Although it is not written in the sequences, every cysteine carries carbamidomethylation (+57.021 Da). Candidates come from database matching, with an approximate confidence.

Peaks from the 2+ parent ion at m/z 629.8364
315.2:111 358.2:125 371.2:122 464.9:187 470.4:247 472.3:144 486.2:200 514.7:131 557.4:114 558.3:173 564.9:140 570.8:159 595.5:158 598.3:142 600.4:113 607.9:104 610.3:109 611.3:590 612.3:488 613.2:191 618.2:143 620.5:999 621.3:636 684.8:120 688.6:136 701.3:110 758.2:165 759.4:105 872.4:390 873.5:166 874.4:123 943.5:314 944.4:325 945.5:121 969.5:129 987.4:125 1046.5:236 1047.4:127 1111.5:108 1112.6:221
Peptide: IVDTETGASLPR
Confidence: good
Could also be: GSGIANQCPIIK at M+1 (speculative)
Mods: none; Chemical formula: C53H91N15O20; Matched intensity: 25%; Backbone bonds with an ion: 5 of 11; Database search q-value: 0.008; Source protein: 4-coumarate--CoA ligase (KP509_15G048400, A0A8T2T7G8); Observed mass: 1257.658 Da
Peak labels, assuming the first: 472.3 y4; 600.4 y6; 701.3 y7; 1046.5 y10; 558.3 b5; 987.4 b10; 969.5 b10-H2O; 620.5 prec-H2O^2; 1047.4 y10 M+1

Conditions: In terms of species, the sample is from Ceratopteris richardii. Proteins were digested with trypsin. The spectra were recorded on Orbitrap Fusion. The fragment scans are low resolution (about ±0.5 m/z).